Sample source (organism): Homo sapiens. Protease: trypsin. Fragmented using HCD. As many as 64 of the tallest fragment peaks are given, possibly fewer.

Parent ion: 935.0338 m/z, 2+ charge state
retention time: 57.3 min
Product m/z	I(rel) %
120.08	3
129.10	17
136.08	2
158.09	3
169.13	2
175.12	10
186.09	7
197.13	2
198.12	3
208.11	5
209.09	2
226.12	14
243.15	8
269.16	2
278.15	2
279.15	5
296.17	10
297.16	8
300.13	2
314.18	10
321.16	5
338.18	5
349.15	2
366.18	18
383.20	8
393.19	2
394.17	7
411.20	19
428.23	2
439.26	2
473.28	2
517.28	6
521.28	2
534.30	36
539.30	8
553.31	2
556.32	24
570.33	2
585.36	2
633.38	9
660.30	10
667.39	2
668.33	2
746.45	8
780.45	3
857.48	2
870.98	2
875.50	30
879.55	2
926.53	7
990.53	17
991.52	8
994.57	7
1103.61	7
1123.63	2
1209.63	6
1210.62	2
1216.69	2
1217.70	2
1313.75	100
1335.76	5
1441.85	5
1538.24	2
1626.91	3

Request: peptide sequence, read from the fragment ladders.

Neutral mass 1868.053 Da (precursor m/z 935.0338, 2+).

y series, read from the C-terminus, beginning at water plus a proton (19.018):
y1 175.12: +156.10 = R
y2 338.18: +163.06 = Y
y4 534.30: +196.12 = a gap (could be P + V, in either order)
y5 633.38: +99.08 = V
y6 746.45: +113.07 = L/I
y7 875.50: +129.05 = E
y8 990.53: +115.03 = D
y9 1103.61: +113.08 = L/I
y10 1216.69: +113.08 = L/I
y11 1313.75: +97.06 = P
y12 1441.85: +128.10 = K
From the last y ion up to MH+: 427.21 = a gap, left open

b ladder from the N-terminus, baseline proton = 1.007:
b2 243.15: +242.14 = a gap (could be E + L/I, or K + N, in either order)
b3 314.18: +71.03 = A
b4 428.23: +114.05 = N
b5 556.32: +128.09 = K
b ion 879.55: +323.23 = a gap, left open
b ion 994.57: +115.02 = D
b ion 1123.63: +129.06 = E

Reading, N- to C-terminus: <gap 242.14>ANKPLLDELV<gap 196.12>YR (unresolved stretches are given as masses). I and L are not distinguished.

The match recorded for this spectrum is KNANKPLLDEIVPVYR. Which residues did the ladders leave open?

242.14: KN, 242.138 by calculation
196.12: PV, 196.121 by calculation
The peptide's calculated mass is 1868.052 Da.

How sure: 99%
Fragment assignments: 1313.75 is y11, 534.30 is y4, 875.50 is y7, 556.32 is b5, 411.20 is b4-NH3, 990.53 is y8, 226.12 is b2-NH3, 314.18 is b3, 296.17 is b3-H2O, 175.12 is y1, 633.38 is y5, 746.45 is y6, 539.30 is b5-NH3, 297.16 is b3-NH3, 243.15 is b2, 186.09 is int(NA), 1103.61 is y9, 926.53 is precursor-NH3²⁺, 994.57 is b9, 517.28 is y4-NH3, 321.16 is y2-NH3, 1441.85 is y12, 1335.76 is b12, 338.18 is y2, 158.09 is y1-NH3, 1626.91 is y14, 197.13 is int(VP), 136.08 is Y immonium, 439.26 is int(PLLD), 1217.70 is y10+i, 300.13 is int(NAN), 428.23 is b4, 870.98 is y15²⁺, 169.13 is int(VP-CO), 879.55 is b8, 857.48 is y7-H2O, 1216.69 is y10, 1123.63 is b10, 553.31 is b10-H2O²⁺